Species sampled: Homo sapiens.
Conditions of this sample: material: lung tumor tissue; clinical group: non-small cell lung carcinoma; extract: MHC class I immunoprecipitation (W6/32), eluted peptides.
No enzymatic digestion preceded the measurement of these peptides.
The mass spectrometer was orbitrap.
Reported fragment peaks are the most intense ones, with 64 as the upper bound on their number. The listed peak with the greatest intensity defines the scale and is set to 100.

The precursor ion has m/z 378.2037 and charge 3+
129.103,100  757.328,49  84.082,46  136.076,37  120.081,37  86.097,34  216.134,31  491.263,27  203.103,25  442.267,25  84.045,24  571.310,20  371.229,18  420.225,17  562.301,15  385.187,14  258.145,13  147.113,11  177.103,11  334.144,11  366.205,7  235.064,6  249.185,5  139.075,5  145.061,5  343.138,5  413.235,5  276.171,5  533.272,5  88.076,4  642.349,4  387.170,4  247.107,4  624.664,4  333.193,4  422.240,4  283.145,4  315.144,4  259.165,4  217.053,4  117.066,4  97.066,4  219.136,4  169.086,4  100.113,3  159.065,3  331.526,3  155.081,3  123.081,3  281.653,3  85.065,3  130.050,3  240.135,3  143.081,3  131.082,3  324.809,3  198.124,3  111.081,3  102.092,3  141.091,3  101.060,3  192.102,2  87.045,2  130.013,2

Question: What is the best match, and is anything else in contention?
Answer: KELAEAASKW (prob. 99%)

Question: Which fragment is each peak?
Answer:
m/z 333.193: y2
m/z 420.225: y3
m/z 491.263: y4
m/z 562.301: y5
m/z 281.653: y5^2+
m/z 258.145: b2
m/z 371.229: b3
m/z 442.267: b4
m/z 571.310: b5
m/z 642.349: b6
m/z 240.135: b2-H2O
m/z 84.045: imm E-H2O
m/z 84.082: imm K-NH3
m/z 86.097: imm L/I